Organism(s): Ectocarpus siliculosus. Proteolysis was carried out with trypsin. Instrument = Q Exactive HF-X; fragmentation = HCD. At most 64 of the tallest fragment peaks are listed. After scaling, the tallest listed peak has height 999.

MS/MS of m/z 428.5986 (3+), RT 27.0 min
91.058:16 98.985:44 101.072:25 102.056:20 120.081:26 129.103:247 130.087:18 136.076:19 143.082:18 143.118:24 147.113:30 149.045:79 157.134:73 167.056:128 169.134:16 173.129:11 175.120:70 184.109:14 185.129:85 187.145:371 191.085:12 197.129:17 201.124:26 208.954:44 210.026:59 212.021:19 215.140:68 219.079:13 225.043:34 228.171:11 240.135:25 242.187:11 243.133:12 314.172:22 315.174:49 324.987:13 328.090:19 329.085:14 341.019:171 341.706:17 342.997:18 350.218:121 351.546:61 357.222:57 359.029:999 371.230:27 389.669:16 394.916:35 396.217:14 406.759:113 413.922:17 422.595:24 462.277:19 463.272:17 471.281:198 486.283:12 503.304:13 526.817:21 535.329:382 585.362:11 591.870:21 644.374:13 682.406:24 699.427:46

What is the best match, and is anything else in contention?
TLKEIPVATRR
Conf.: 99%

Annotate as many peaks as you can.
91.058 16 ?
98.985 44 ?
101.072 25 ?
102.056 20 E immonium
120.081 26 ?
129.103 247 ?
130.087 18 ?
136.076 19 ?
143.082 18 ?
143.118 24 ?
147.113 30 ?
149.045 79 ?
157.134 73 ?
167.056 128 ?
169.134 16 ?
173.129 11 ?
175.120 70 y(1)
184.109 14 ?
185.129 85 ?
187.145 371 a(2)
191.085 12 ?
197.129 17 b(2)-H2O
201.124 26 ?
208.954 44 ?
210.026 59 ?
212.021 19 ?
215.140 68 b(2)
219.079 13 ?
225.043 34 ?
228.171 11 ?
240.135 25 ?
242.187 11 ?
243.133 12 ?
314.172 22 ?
315.174 49 ?
324.987 13 ?
328.090 19 ?
329.085 14 ?
341.019 171 ?
341.706 17 ?
342.997 18 ?
350.218 121 y(6)^2
351.546 61 ?
357.222 57 y(9)^3
359.029 999 ?
371.230 27 LKE internal
389.669 16 ?
394.916 35 y(10)^3
396.217 14 ?
406.759 113 y(7)^2
413.922 17 ?
422.595 24 parent-H2O^3
462.277 19 y(8)-H2O^2
463.272 17 ?
471.281 198 y(8)^2
486.283 12 y(4)-NH3
503.304 13 y(4)
526.817 21 y(9)-NH3^2
535.329 382 y(9)^2
585.362 11 b(5)
591.870 21 y(10)^2
644.374 13 ?
682.406 24 ?
699.427 46 y(6)